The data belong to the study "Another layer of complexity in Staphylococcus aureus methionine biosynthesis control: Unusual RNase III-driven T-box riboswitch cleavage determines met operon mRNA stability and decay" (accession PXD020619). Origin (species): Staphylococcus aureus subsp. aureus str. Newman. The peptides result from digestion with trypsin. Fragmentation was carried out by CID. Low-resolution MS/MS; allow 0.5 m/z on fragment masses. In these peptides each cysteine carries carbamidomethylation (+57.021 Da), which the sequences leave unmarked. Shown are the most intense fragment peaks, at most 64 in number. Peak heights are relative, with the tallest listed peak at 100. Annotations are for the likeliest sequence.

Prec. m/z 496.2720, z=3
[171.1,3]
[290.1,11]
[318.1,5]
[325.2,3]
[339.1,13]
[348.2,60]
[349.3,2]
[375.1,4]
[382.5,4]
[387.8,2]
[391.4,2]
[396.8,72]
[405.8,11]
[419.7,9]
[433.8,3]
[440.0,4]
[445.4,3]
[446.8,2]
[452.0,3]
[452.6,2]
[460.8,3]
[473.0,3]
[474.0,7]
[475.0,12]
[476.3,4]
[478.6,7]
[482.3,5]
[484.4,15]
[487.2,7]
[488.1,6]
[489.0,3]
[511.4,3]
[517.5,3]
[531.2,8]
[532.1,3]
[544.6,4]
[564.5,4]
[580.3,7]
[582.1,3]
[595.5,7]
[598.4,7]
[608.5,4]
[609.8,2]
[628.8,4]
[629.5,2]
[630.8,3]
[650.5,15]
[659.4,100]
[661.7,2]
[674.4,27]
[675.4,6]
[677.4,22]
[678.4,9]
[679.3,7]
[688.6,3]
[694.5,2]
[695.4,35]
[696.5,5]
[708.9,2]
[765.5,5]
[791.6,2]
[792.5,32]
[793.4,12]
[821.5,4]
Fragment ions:
659.4  b6-H2O
396.8  b7 2+
348.2  y6 2+
695.4  y6
792.5  b7
677.4  b6
339.1  b6 2+ or y6-H2O 2+
793.4  b7 M+1
405.8  y7 2+
419.7  y11-H2O 3+
678.4  b6 M+1
580.3  y5-H2O
598.4  y5
696.5  y6 M+1
564.5  b5
Potential peptides:
1. IVHVDIDPSEINK(+8.01) - 0.99
PTMs: a heavy SILAC label on K13; Chemical formula: C59[13C]6H107N15[15N]2O22; Monoisotopic mass: 1485.7919 Da; Precursor error: +1.6 ppm; Intensity explained: 62%; Cleavages seen: 4 of 12; Protein match: Acetolactate synthase (ilvB, A0A0H3K9N7); Residues: 328-340; Neutral mass: 1485.794 Da